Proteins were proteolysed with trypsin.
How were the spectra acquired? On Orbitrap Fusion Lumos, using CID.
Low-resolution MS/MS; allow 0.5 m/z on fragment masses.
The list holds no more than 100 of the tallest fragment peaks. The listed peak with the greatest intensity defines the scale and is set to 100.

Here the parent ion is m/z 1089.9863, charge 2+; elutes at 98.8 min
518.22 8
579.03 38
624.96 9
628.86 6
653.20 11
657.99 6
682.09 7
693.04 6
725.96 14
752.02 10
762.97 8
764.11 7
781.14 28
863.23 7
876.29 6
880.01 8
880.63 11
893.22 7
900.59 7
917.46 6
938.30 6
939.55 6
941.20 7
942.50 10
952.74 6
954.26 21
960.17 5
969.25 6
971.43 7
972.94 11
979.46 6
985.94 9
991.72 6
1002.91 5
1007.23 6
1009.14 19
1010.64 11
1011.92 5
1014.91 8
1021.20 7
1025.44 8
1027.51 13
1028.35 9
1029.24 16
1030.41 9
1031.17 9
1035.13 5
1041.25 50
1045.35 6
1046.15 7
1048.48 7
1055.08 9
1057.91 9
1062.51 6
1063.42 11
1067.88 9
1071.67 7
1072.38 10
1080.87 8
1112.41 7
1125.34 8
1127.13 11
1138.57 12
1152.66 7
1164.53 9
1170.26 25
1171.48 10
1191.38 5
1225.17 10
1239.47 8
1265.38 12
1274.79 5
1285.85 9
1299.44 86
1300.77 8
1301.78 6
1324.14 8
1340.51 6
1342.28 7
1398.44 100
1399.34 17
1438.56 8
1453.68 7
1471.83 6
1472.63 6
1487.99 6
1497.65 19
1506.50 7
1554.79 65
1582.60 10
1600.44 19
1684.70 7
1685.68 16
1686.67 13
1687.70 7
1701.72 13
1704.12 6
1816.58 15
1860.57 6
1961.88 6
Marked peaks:
y5 579.03
y6 +F 725.96
y7 +C[+125.0477] 954.26
y8 +S 1041.25
y9 +E 1170.26
y10 +E 1299.44
y11 +V 1398.44
y12 +V 1497.65
y13 +G 1554.79
y14 +F 1701.72
y15 +D 1816.58
y16^2 +Q 972.94
b5 624.96
b6 +G 682.09
b7 +V 781.14
b8 +V 880.01
b9 +E 1009.14
b11 +ES 1225.17
b13 +C[+125.0477]F 1600.44
b15 +PY 1860.57
y14-NH3 1684.70
b8-NH3 863.23
b13-H2O 1582.60
p-H2O^2 1080.87
y11 isotope 1399.34
Sequences that fit:
  YAQDFGVVEESC[+125.0477]FPYTAK (confident)
Order taken from the database: Y1-A2, P14-Y15, T16-K18